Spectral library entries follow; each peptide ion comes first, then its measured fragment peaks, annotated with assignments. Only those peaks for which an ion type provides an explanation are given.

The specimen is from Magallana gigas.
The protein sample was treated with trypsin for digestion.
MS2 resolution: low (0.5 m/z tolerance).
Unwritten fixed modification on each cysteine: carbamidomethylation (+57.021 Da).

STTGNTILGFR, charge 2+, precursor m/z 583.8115
322.26 59 y2
379.27 228 y3
480.88 247 y9-H2O++
489.90 336 y9++
492.33 237 y4
545.32 83 b6-NH3
562.32 57 b6
574.65 999 parent-H2O++
605.43 85 y5
657.39 56 b7-H2O
675.43 58 b7
770.43 55 b8-H2O
771.35 70 b8-NH3
820.51 74 y7
877.50 109 y8
978.46 137 y9
Chance of being right: 0.99

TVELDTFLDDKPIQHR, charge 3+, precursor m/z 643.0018
201.11 28 b2
389.98 27 y6++
561.33 22 y9++
632.37 44 y5-H2O
685.28 21 y11++
799.61 125 y13++ or b14-H2O++
806.34 59 b7
855.14 82 y14-H2O++
864.13 999 y14++
Chance of being right: 0.99